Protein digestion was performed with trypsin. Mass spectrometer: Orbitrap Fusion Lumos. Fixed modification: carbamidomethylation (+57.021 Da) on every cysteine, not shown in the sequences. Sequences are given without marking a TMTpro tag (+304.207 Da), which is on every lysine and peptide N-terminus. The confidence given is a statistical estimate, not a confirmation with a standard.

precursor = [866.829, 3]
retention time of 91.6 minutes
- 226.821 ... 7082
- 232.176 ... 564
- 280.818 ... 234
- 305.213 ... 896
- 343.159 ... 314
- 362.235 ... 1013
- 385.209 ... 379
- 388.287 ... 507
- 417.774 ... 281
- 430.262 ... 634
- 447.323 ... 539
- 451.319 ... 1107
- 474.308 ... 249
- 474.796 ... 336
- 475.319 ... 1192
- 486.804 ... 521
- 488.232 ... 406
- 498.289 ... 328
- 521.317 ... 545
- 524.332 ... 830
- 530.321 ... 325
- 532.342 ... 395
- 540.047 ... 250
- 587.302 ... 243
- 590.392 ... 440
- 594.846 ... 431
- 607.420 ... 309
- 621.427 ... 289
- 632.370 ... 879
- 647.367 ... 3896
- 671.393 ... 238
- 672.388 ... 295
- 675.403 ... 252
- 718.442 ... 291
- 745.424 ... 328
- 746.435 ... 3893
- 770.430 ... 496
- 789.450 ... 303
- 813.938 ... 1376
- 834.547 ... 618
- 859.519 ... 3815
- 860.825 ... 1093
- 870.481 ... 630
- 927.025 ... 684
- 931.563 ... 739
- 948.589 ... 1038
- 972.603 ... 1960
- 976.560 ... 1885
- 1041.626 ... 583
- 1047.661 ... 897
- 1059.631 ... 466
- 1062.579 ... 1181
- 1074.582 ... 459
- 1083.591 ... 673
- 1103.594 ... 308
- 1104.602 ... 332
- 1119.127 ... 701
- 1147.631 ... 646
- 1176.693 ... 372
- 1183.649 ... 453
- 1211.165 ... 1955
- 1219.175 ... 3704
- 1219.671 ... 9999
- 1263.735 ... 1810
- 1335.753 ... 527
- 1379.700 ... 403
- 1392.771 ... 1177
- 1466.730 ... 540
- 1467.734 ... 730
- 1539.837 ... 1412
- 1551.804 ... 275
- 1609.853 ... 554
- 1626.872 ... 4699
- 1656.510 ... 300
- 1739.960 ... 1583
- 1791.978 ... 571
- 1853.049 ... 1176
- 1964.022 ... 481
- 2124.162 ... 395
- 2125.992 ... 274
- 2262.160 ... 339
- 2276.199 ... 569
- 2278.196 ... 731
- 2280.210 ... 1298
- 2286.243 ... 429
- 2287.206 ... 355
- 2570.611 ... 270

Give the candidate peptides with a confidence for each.
GLGDVLISFESEVNNIRK (confidence 99%)

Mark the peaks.
mz,ion
305.213,tag ion
343.159,int EVN
362.235,b1
385.209,int LGDV
417.774,y4++
447.323,a2
451.319,y1
474.796,y5++
475.319,b2
524.332,y6++
532.342,b3
590.392,y2-NH3
607.420,y2
632.370,y8++
647.367,b4
718.442,a5
746.435,b5
770.430,y10++
813.938,y11++
834.547,y4
859.519,b6
860.825,prec-H2O+++
870.481,y12++
927.025,y13++
931.563,y5-NH3
948.589,y5
972.603,b7
976.560,y14++
1041.626,b8-H2O
1047.661,y6
1059.631,b8
1062.579,y16++
1074.582,b17++
1119.127,y17++
1176.693,y7
1263.735,y8
1335.753,b10
1392.771,y9
1539.837,y10
1551.804,b12
1609.853,y11-NH3
1626.872,y11
1739.960,y12
1853.049,y13
2124.162,y16